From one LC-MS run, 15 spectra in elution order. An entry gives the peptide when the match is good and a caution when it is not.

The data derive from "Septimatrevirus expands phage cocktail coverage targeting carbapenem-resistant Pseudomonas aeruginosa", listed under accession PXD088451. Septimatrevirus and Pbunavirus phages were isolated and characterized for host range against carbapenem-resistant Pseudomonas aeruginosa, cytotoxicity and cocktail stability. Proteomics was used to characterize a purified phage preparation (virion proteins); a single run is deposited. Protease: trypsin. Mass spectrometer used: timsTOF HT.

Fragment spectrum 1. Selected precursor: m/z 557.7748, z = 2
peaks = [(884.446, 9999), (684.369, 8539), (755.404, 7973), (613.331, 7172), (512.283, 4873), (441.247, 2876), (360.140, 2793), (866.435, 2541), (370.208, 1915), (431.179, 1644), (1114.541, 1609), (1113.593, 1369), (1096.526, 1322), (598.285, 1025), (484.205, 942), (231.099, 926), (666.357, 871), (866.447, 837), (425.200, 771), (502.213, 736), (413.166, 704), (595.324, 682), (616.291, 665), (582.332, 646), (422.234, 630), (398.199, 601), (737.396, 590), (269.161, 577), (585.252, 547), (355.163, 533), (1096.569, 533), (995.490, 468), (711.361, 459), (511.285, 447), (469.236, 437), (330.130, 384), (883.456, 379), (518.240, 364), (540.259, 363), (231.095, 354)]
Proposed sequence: TEEAATAATLH
Estimated confidence: near certain
PTMs: none | Monoisotopic mass: 1113.5302 Da | Explained intensity: 83% | Source protein: Minor capsid protein (A0A6M4B9U3)
Annotated peaks: y9 = 884.45, y7 = 684.37, y8 = 755.40, y6 = 613.33, y5 = 512.28, y4 = 441.25, b3 = 360.14, y9-18 = 866.44, y3 = 370.21, b4 = 431.18, prec = 1114.54, b5-18 = 484.21, b2 = 231.10, y7-18 = 666.36, b5 = 502.21, b4-18 = 413.17, y6-18 = 595.32, y8-18 = 737.40, y2 = 269.16, b6-18 = 585.25, y10-18 = 995.49, internal-EEA = 330.13

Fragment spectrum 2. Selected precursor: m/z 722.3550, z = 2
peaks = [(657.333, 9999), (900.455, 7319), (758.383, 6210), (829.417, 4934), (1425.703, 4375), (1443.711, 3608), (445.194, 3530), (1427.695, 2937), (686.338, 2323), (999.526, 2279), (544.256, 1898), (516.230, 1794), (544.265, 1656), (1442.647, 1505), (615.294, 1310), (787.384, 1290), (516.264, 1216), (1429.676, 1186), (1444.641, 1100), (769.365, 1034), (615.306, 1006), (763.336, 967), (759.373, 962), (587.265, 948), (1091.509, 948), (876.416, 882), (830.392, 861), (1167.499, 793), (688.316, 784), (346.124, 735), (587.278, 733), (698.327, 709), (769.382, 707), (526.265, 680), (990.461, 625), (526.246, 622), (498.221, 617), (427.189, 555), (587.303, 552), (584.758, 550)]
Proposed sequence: VSEEVAATPGQEAR
Estimated confidence: very likely
PTMs: none | Monoisotopic mass: 1442.7001 Da | Explained intensity: 62%
Annotated peaks: y6 = 657.33, y9 = 900.46, y7 = 758.38, y8 = 829.42, prec = 1443.71, b4 = 445.19, b7 = 686.34, y10 = 999.53, b5 = 544.27, b6 = 615.29, b8 = 787.38, a5 = 516.26, internal-SEE = 346.12, b5-18 = 526.25, a6 = 587.30

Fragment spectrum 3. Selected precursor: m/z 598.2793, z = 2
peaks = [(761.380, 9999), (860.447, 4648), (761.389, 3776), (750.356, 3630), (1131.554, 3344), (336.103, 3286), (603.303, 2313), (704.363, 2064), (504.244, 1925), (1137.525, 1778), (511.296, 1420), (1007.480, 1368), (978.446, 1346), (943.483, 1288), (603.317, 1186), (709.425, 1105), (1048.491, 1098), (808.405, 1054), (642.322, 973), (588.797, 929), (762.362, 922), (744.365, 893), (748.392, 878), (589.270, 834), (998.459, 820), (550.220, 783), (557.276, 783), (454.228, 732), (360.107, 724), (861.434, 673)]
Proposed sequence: GMM(+15.99)VGTLEEGR
Estimated confidence: near certain
PTMs: oxidation on M3 | Monoisotopic mass: 1194.5373 Da | Explained intensity: 51% | Source protein: Capsid and scaffold protein (A0A6M4B771)
Annotated peaks: y7 = 761.38, y8 = 860.45, b3 = 336.10, y5 = 603.30, y6 = 704.36, y9^2 = 504.24, y9 = 1007.48, y9-64 = 943.48, y7-17 = 744.37, prec-18^2 = 589.27

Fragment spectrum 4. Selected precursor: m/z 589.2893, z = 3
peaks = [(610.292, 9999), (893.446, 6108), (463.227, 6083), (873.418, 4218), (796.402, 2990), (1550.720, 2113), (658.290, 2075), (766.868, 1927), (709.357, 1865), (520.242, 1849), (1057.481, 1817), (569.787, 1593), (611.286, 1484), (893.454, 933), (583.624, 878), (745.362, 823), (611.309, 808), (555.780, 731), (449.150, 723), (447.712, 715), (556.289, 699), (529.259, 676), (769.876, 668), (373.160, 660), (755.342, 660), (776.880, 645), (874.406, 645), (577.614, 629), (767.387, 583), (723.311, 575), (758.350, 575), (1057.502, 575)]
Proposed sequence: SKPGVSGMEPSVFSSNR
Estimated confidence: very likely
PTMs: none | Monoisotopic mass: 1764.8465 Da | Explained intensity: 71% | Source protein: Uncharacterized protein (A0A6M4B9T0)
Annotated peaks: y5 = 610.29, y8 = 893.45, y4 = 463.23, b9 = 873.42, y7 = 796.40, y15 = 1550.72, y15-18^2 = 766.87, y6 = 709.36, b11-18^2 = 520.24, b12-18^2 = 569.79, prec-17^3 = 583.62, b11^2 = 529.26, b11 = 1057.50

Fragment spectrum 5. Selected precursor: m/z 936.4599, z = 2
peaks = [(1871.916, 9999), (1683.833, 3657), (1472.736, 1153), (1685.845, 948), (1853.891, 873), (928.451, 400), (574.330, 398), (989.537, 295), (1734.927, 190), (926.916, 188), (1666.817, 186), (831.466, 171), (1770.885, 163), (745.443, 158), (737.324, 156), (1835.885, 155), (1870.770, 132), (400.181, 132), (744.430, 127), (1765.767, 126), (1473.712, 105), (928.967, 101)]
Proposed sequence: TSPNPEEQGTSGITNALR
Estimated confidence: very likely
PTMs: none | Monoisotopic mass: 1870.9021 Da | Explained intensity: 82% | Source protein: Minor capsid protein (A0A6M4B9U3)
Annotated peaks: prec = 1871.92, y16 = 1683.83, y14 = 1472.74, y5 = 574.33, y10 = 989.54, y16-17 = 1666.82, y8 = 831.47, y17 = 1770.89, b4 = 400.18, y7 = 744.43

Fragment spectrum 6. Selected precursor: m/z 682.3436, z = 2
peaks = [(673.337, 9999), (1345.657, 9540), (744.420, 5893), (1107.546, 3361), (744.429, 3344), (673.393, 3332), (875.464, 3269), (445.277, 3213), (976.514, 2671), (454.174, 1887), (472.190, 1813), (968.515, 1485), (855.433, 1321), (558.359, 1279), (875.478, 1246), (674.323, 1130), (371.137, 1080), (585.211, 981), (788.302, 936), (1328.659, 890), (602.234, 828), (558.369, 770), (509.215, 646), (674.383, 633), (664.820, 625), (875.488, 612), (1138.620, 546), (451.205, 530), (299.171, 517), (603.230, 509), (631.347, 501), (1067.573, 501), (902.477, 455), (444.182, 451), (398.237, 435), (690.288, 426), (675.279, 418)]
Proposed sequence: QQMTMAN(+0.98)IGAGLK
Estimated confidence: near certain
PTMs: deamidation on N7 | Monoisotopic mass: 1362.6636 Da | Explained intensity: 53%
Annotated peaks: prec-18^2 = 673.34, y11 = 1107.55, y8 = 744.43, y7 = 673.39, y9 = 875.46, y5 = 445.28, y10 = 976.51, b4-17 = 472.19, y6 = 558.36, b3-17 = 371.14, b7-18 = 788.30, b5-18 = 602.23, internal-IGAG = 299.17, b5-17 = 603.23

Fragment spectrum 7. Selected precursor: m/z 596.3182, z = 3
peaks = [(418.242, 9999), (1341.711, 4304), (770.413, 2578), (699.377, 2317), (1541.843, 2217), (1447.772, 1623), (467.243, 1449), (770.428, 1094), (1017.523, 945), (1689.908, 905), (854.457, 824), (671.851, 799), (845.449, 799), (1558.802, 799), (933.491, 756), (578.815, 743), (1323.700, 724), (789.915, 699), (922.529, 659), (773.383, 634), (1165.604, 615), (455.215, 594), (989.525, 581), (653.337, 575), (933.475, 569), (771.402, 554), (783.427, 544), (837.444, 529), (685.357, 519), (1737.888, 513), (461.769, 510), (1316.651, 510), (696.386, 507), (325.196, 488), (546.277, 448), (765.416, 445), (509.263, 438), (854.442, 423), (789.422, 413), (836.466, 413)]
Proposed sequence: LKPDEISAYAD(-18.01)ALGVSR
Estimated confidence: very likely
PTMs: dehydration on D11 | Monoisotopic mass: 1785.9261 Da | Explained intensity: 55% | Source protein: Internal (Core) protein (A0A6M4B765)
Annotated peaks: y4 = 418.24, y8 = 770.41, y7 = 699.38, y9^2 = 467.24, b9 = 1017.52, b8 = 854.46, y15^2 = 773.38, internal-PDEI = 455.22, a9 = 989.53, y9 = 933.48, b7 = 783.43, y16^2 = 837.44, b13^2 = 685.36, y13-17 = 1316.65, b6 = 696.39, y11^2 = 546.28, b7-18 = 765.42, b9^2 = 509.26, b8-18 = 836.47

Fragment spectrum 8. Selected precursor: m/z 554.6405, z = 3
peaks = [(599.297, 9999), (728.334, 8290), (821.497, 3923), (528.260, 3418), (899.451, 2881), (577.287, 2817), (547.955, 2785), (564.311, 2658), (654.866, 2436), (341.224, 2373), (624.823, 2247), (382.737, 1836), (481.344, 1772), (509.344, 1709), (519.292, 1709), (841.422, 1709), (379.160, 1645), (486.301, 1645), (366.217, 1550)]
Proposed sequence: GKPIIPSAGIEAW(+3.99)YR
Estimated confidence: toss-up
Annotated peaks: y4 = 599.30, y5 = 728.33, b9 = 821.50, y3 = 528.26, y10^2 = 577.29, y11-18^2 = 624.82, b8^2 = 382.74, b5 = 509.34, y6 = 841.42

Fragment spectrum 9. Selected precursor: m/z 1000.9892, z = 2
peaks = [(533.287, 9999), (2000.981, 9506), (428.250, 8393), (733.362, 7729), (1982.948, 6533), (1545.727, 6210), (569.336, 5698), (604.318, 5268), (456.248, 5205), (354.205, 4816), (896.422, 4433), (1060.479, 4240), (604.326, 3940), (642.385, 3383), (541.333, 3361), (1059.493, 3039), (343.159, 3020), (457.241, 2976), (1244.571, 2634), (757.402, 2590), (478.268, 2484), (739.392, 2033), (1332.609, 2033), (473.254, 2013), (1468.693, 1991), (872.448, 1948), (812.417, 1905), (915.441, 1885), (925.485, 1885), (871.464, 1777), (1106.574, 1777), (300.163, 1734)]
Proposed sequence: GVEGIITSNAYYEAPW(+3.99)AR
Estimated confidence: very likely
PTMs: oxidation to kynurenine on W16 | Monoisotopic mass: 1999.9640 Da | Explained intensity: 66% | Source protein: Virion protein (A0A6M4B745)
Annotated peaks: y4 = 533.29, prec = 2000.98, a5 = 428.25, y6 = 733.36, y13 = 1545.73, b6 = 569.34, y5 = 604.32, b5 = 456.25, y7 = 896.42, a6 = 541.33, y8 = 1059.49, b4 = 343.16, y10 = 1244.57, b8 = 757.40, b8-18 = 739.39, b14 = 1468.69, b9 = 871.46

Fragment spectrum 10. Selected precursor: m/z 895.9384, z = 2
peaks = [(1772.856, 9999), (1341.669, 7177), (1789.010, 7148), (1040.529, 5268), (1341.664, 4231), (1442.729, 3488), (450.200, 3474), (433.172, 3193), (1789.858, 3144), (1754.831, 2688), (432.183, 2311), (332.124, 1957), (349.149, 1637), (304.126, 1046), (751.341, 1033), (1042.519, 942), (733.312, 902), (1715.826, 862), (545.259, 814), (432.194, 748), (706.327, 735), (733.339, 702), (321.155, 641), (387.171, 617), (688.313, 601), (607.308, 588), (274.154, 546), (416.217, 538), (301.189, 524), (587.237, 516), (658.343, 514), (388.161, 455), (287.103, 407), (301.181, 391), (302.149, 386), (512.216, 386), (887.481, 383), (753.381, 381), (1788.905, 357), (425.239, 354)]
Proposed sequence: (+57.02)-QYTPGFPGDLIEDGPK
Estimated confidence: long shot
Annotated peaks: y13 = 1341.67, y10 = 1040.53, y14 = 1442.73, b3 = 450.20, b3-17 = 433.17, b3-18 = 432.18, b2-17 = 332.12, b2 = 349.15, b6 = 751.34, y5 = 545.26, b6-18 = 733.34, a2 = 321.16, y4 = 416.22, y3 = 301.19, y6 = 658.34, internal-PGF = 302.15

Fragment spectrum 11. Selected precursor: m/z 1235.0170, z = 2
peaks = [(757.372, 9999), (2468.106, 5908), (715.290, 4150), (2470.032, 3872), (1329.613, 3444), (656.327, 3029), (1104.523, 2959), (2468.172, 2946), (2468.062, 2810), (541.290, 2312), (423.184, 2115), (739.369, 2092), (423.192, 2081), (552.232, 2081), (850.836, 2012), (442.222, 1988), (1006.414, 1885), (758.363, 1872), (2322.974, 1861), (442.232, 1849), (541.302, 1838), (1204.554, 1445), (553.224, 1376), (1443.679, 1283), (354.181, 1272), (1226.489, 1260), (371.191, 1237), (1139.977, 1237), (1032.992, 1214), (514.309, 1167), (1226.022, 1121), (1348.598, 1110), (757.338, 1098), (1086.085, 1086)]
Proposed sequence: EIQAVDTPSYDEDSGFYEFEQ
Estimated confidence: near certain
PTMs: none | Monoisotopic mass: 2468.0180 Da | Explained intensity: 49%
Annotated peaks: b7 = 757.37, y5 = 715.29, b6 = 656.33, b10 = 1104.52, y3 = 423.18, b7-18 = 739.37, y4 = 552.23, y8 = 1006.41, b20 = 2322.97, b4 = 442.23, b5 = 541.30, prec-17^2 = 1226.49, b3 = 371.19, prec-18^2 = 1226.02, b12 = 1348.60

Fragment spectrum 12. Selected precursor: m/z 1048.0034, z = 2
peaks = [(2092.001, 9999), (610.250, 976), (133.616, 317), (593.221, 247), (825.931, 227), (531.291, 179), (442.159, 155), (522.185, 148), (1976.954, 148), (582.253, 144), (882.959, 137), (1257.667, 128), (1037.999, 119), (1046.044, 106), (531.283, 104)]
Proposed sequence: DPDNPAPGAELQNELGDLAR isolated at M+3
Estimated confidence: very likely
PTMs: none | Monoisotopic mass: 2090.9869 Da | Explained intensity: 94%
Annotated peaks: prec = 2092.00, b6 = 610.25, b6-17 = 593.22, y16^2 = 825.93, y5 = 531.29, b4 = 442.16, b5-17 = 522.19, a6 = 582.25, y17^2 = 882.96, prec-17^2 = 1038.00

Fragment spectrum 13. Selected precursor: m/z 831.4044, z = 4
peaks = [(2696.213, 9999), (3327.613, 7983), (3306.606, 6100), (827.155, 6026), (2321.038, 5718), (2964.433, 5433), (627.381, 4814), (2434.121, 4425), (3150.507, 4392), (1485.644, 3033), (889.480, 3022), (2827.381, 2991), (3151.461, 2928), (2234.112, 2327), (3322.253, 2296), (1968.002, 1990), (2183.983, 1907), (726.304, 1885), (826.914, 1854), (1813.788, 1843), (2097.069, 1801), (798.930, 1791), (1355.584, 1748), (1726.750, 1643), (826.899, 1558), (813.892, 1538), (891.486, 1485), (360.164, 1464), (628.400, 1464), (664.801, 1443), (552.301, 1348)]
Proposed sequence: ATGEHETISYHEELESIQEHIFDPLLER
Estimated confidence: very likely
PTMs: none | Monoisotopic mass: 3321.5790 Da | Explained intensity: 66% | Source protein: Uncharacterized protein (A0A6M4B9T0)
Annotated peaks: b23 = 2696.21, prec-17^4 = 827.16, b20 = 2321.04, y24 = 2964.43, y5 = 627.38, b21 = 2434.12, y26 = 3150.51, y7 = 889.48, y23 = 2827.38, y18 = 2234.11, y16 = 1968.00, b19 = 2183.98, b7 = 726.30, b16 = 1813.79, y17 = 2097.07, y13^2 = 798.93, b12 = 1355.58, b15 = 1726.75, prec-18^4 = 826.90

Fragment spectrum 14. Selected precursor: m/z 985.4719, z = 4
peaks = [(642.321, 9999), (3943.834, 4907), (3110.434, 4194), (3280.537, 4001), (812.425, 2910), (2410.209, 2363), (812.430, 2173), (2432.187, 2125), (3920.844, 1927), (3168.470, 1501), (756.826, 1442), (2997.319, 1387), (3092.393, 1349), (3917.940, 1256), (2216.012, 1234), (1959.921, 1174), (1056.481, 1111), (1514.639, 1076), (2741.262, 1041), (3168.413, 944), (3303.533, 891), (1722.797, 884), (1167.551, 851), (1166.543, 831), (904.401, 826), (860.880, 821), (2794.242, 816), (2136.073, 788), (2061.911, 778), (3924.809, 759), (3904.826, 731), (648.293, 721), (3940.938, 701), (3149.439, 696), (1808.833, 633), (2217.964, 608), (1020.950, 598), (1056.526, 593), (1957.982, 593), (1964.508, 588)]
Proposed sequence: KIDENGYM(+15.99)TIEGC(+57.02)PISSYGVFQYSAGQLGLPGDPTR isolated at M+2
Estimated confidence: toss-up
Not ruled out: KIDEN(+0.98)GYM(+15.99)TIEGC(+57.02)PISSYGVFQYSAGQLGLPGDPTR isolated at M+1 [long shot]
The extra dalton could be deamidation or an isotope peak.
Annotated peaks for the leading candidate: y6 = 642.32, y30 = 3280.54, y8 = 812.43, y23 = 2410.21, b16-17^2 = 904.40, b15-17^2 = 860.88

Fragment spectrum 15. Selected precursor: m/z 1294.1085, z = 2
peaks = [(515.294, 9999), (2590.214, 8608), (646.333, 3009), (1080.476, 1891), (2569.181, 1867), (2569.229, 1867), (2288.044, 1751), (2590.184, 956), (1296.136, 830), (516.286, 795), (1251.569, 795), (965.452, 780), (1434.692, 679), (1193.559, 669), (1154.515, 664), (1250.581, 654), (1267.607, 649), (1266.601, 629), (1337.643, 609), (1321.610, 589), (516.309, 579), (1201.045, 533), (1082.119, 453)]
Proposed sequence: VSLFFNDSDQLAGLN(+0.98)GDFMPGVSR
Estimated confidence: very likely
PTMs: deamidation on N15 | Monoisotopic mass: 2586.2061 Da | Explained intensity: 56%
Annotated peaks: y5 = 515.29, y6 = 646.33, y10 = 1080.48, y21 = 2288.04, y9 = 965.45, y14 = 1434.69, y11 = 1193.56, y12 = 1250.58, b11 iso1 = 1267.61, b11 = 1266.60, b12 = 1337.64, y13 = 1321.61, y22^2 = 1201.05